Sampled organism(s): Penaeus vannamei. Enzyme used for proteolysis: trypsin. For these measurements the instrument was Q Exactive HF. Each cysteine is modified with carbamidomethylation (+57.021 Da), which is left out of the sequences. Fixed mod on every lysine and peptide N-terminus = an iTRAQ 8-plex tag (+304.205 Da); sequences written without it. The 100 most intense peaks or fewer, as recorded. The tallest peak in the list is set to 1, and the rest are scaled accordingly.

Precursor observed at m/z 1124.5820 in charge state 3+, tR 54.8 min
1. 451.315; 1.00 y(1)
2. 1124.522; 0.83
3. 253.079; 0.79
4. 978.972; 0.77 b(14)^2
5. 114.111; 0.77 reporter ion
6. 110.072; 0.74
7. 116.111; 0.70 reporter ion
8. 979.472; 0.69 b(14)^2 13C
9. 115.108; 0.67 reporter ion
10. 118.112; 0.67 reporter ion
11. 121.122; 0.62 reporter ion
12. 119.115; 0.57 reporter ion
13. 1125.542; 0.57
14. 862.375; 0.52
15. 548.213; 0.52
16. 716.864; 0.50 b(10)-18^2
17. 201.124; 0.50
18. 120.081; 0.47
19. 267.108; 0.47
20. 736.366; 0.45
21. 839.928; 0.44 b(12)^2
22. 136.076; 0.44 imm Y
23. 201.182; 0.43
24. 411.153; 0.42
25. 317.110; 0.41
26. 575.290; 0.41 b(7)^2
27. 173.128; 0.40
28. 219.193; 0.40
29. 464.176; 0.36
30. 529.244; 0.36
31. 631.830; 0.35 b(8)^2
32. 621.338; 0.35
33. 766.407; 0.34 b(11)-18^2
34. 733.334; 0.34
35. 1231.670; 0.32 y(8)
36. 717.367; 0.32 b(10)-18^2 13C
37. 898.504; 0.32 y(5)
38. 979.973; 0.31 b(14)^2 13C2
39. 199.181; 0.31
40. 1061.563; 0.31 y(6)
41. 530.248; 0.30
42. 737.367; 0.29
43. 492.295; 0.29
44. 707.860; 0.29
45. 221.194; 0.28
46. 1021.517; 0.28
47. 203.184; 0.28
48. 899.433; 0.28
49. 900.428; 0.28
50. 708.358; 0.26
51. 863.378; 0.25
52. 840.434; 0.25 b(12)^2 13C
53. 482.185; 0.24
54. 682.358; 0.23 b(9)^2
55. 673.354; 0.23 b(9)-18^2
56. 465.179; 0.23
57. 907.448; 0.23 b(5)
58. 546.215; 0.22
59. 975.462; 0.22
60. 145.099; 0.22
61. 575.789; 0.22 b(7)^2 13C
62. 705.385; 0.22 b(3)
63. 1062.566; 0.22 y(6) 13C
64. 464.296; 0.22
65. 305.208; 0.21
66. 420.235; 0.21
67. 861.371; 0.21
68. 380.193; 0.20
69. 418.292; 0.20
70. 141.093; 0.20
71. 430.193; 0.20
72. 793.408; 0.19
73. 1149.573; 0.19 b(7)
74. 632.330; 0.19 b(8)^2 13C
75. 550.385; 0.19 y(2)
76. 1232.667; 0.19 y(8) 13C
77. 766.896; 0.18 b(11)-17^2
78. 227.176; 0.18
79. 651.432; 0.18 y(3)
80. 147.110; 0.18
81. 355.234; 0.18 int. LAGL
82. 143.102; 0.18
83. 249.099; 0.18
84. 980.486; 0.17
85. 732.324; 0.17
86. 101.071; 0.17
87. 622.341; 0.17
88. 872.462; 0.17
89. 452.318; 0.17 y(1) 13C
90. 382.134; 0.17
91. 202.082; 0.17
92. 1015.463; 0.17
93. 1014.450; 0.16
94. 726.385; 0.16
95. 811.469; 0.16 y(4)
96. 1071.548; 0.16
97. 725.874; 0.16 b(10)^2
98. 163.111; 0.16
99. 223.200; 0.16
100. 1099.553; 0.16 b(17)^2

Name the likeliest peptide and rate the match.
{"REDSDLELTSVEYDLAGLYSCTVK": "99%"}

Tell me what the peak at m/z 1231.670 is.
The annotation at m/z 1231.670 is y(8), which stands for the last 8 residues (GLYSCTVK), charge 1+.

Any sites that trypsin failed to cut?
The sequence shows 1: after R1.